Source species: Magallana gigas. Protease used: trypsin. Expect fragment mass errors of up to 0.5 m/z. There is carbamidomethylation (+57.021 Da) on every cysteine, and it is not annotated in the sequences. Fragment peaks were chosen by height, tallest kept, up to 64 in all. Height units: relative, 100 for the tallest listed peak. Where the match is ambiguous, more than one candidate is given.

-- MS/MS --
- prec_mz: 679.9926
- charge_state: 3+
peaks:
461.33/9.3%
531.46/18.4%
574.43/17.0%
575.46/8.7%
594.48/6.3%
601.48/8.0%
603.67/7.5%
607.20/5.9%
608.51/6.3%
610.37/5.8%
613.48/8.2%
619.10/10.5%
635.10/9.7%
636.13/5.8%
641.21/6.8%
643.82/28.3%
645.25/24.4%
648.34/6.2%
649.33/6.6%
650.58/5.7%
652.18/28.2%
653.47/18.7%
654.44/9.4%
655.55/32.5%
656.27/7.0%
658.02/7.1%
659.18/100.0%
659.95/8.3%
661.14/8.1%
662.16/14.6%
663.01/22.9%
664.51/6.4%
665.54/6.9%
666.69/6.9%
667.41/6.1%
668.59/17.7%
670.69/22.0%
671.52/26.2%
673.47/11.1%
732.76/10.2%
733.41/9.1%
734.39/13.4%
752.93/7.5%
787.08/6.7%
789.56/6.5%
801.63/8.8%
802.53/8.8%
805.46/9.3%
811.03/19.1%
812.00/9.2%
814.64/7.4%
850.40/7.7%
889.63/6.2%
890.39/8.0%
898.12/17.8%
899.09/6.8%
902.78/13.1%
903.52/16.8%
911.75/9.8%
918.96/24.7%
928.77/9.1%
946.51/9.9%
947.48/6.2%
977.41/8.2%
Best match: SEGGSPSQCSPYQVLNISK
How sure: almost certain
Chemical formula: C85H136N24O32S | Mass error: +4.2 ppm | Explained intensity: 16% | Observed mass: 2036.956 Da
Identified fragments:
- 811.03: y14 2+
- 531.46: y9 2+
- 574.43: y5
- 673.47: y6
- 732.76: b14 2+
- 946.51: b18 2+ or y8-H2O
- 911.75: y17 2+
- 461.33: y4
- 801.63: y7
- 977.41: b10
- 890.39: b9